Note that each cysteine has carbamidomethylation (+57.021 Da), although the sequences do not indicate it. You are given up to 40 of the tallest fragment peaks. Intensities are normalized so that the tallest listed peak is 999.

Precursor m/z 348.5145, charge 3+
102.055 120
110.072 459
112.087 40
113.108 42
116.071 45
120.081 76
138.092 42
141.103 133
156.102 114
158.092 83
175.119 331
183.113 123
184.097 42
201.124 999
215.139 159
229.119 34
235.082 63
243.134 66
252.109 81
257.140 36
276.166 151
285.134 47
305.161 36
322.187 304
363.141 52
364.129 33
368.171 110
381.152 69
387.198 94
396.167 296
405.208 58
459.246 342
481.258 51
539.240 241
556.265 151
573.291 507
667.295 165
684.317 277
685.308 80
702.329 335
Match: DLLENHFR (prob. 0.99)
PTMs: none
Molecular formula: C46H70N14O14
Theoretical neutral mass: 1042.5196 Da
Share of listed intensity explained: 72%
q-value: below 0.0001
Order taken from the database: D1-L2
Annotated peaks:
ion	m/z
imm. E	102.055
imm. H	110.072
imm. R-NH3	112.087
imm. F	120.081
y(1)-NH3	158.092
y(1)	175.119
a(2)	201.124
internal-LE-CO	215.139
b(2)	229.119
internal-LE	243.134
internal-NH	252.109
internal-HF-CO	257.140
internal-HF	285.134
y(2)-NH3	305.161
y(2)	322.187
internal-ENH-H2O	363.141
internal-ENH	381.152
y(3)	459.246
y(4)-NH3	556.265
y(4)	573.291
y(5)-H2O	684.317
y(5)-NH3	685.308
y(5)	702.329

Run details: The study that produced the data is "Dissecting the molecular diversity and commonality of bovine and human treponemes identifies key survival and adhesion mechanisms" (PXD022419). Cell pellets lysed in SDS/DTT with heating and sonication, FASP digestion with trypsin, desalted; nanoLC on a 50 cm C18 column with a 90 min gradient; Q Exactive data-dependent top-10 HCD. The sample: material: cell pellet. The peptides result from digestion with trypsin. Instrument for these spectra: Q Exactive.